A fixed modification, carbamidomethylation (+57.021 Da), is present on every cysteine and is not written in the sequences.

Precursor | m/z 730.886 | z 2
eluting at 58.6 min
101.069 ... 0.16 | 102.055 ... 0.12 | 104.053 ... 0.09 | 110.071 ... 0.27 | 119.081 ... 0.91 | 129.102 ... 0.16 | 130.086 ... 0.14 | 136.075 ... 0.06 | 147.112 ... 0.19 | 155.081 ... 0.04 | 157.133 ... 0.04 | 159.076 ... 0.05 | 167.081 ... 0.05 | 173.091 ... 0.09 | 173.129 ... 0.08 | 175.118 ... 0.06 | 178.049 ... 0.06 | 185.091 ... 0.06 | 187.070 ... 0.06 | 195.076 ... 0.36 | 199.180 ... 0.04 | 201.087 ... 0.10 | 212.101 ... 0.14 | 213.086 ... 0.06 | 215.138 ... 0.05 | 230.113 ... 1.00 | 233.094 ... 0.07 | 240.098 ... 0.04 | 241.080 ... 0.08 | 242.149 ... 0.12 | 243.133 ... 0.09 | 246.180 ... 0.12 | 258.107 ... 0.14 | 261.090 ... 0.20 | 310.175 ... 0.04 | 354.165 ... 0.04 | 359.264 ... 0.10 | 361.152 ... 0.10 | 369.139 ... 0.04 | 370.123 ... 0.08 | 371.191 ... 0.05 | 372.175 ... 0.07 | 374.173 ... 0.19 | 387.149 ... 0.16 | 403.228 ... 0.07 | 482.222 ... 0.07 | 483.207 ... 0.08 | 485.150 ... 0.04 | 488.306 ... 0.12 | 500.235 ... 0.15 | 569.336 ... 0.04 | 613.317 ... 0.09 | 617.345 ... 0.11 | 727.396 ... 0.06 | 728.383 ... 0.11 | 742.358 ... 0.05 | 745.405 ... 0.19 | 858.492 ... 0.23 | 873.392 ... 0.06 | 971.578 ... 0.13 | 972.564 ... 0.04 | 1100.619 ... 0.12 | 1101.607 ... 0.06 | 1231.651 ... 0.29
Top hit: TQMELIQEELVK
How sure: 99%
Next best: none found
PTMs: none | Chemical formula: C63H109N15O22S | Theoretical neutral mass: 1459.7592 Da | Share of listed intensity explained: 54% | Protein match: PPM-type phosphatase domain-containing protein (HMPREF9195_01936, A0AA87TEH6) | Precursor neutral mass: 1459.757 Da | Order not shown by the fragments: T1-Q2
Interpreted peaks:
101.069 ... 0.16 (Q immonium) | 102.055 ... 0.12 (E immonium) | 104.053 ... 0.09 (M immonium) | 110.071 ... 0.27 (?) | 119.081 ... 0.91 (?) | 129.102 ... 0.16 (y1-H2O) | 130.086 ... 0.14 (y1-NH3) | 136.075 ... 0.06 (?) | 147.112 ... 0.19 (y1) | 155.081 ... 0.04 (?) | 157.133 ... 0.04 (?) | 159.076 ... 0.05 (?) | 167.081 ... 0.05 (?) | 173.091 ... 0.09 (?) | 173.129 ... 0.08 (?) | 175.118 ... 0.06 (?) | 178.049 ... 0.06 (?) | 185.091 ... 0.06 (?) | 187.070 ... 0.06 (?) | 195.076 ... 0.36 (?) | 199.180 ... 0.04 (?) | 201.087 ... 0.10 (?) | 212.101 ... 0.14 (b2-H2O) | 213.086 ... 0.06 (b2-NH3) | 215.138 ... 0.05 (?) | 230.113 ... 1.00 (b2) | 233.094 ... 0.07 (?) | 240.098 ... 0.04 (?) | 241.080 ... 0.08 (?) | 242.149 ... 0.12 (?) | 243.133 ... 0.09 (?) | 246.180 ... 0.12 (y2) | 258.107 ... 0.14 (?) | 261.090 ... 0.20 (?) | 310.175 ... 0.04 (?) | 354.165 ... 0.04 (internal EEL-H2O) | 359.264 ... 0.10 (y3) | 361.152 ... 0.10 (b3) | 369.139 ... 0.04 (internal QEE-H2O) | 370.123 ... 0.08 (?) | 371.191 ... 0.05 (internal IQE) | 372.175 ... 0.07 (internal EEL) | 374.173 ... 0.19 (internal MEL) | 387.149 ... 0.16 (internal QEE) | 403.228 ... 0.07 (?) | 482.222 ... 0.07 (?) | 483.207 ... 0.08 (?) | 485.150 ... 0.04 (?) | 488.306 ... 0.12 (y4) | 500.235 ... 0.15 (internal IQEE) | 569.336 ... 0.04 (?) | 613.317 ... 0.09 (?) | 617.345 ... 0.11 (y5) | 727.396 ... 0.06 (y6-H2O) | 728.383 ... 0.11 (y6-NH3) | 742.358 ... 0.05 (?) | 745.405 ... 0.19 (y6) | 858.492 ... 0.23 (y7) | 873.392 ... 0.06 (?) | 971.578 ... 0.13 (y8) | 972.564 ... 0.04 (?) | 1100.619 ... 0.12 (y9) | 1101.607 ... 0.06 (?) | 1231.651 ... 0.29 (y10)

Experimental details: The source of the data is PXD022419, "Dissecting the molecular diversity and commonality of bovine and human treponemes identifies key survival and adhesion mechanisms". The sample: material: cell pellet. The peptides result from digestion with trypsin. The mass spectrometer used for acquisition was Q Exactive.